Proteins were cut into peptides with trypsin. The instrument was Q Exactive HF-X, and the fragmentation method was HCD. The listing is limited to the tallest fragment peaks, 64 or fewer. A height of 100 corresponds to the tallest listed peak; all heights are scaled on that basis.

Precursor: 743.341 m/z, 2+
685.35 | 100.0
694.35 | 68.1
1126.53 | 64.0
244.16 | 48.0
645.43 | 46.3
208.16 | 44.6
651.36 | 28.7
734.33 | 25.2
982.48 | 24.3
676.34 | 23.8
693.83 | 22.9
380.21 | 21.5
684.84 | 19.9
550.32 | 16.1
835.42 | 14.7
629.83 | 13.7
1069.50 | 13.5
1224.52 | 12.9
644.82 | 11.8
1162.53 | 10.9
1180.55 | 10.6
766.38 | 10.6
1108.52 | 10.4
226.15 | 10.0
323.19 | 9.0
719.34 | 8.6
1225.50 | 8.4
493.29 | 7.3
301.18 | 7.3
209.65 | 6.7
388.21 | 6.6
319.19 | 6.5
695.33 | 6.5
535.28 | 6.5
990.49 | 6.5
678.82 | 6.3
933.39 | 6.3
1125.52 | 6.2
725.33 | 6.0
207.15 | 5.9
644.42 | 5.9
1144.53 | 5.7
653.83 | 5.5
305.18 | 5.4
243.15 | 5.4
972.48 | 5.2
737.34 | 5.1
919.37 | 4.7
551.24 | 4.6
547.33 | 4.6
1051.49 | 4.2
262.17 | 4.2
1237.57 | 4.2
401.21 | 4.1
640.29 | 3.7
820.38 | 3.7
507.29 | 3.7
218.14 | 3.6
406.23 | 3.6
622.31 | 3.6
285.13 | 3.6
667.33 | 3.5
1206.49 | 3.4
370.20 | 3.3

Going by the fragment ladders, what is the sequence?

Precursor (2+) at m/z 743.341: neutral mass 1484.667 Da.

y ions, from the C-terminus, starting at water plus a proton (19.018):
y 208.16: +189.14 = an unresolved gap
y 323.19: +115.03 = D
y 380.21: +57.02 = G
y 493.29: +113.08 = L/I
y 550.32: +57.03 = G
y 651.36: +101.04 = T
y 766.38: +115.02 = D
y 933.39: +167.01 = S(+79.97)
y 1224.52: +291.13 = perhaps Q + Y (order unknown)
Step from the final y ion to the whole peptide (MH+): 261.15 = an unresolved gap

The b-ion series, read from the N-terminus, with a start of 1.007 (one proton):
b 262.17: +261.16 = an unresolved gap
b 319.19: +57.02 = G
b 406.23: +87.04 = S

Across the two ladders, b 406.23 to the complement of y 933.39: 147.06 = F

Together the steps give <261.16>GSFS[Phospho]DTGLGD<189.14>, with each open stretch written as its mass. Read L as L or I.

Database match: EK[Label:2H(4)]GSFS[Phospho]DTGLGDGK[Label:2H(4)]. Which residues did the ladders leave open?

EK[Label:2H(4)] accounts for the 261.16 gap (calc. 261.163).
GK[Label:2H(4)] accounts for the 189.14 gap (calc. 189.142).
Its calculated mass is 1484.664 Da, and the precursor gives 1484.667.

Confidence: 0.99
Peaks accounted for:
208.16 → y2
244.16 → b2-18
262.17 → b2
301.18 → b3-18
305.18 → y3-18
319.19 → b3
323.19 → y3
380.21 → y4
388.21 → b4-18
406.23 → b4
493.29 → y5
535.28 → b5-18
550.32 → y6
622.31 → b6-98
629.83 → y13-98^2
651.36 → y7
678.82 → y13^2
694.35 → parent-98^2
734.33 → parent-18^2
737.34 → b7-98
766.38 → y8
835.42 → y9-98
933.39 → y9
982.48 → y10-98
1069.50 → y11-98
1126.53 → y12-98
1180.55 → b12-98
1206.49 → y12-18
1224.52 → y12
1237.57 → b13-98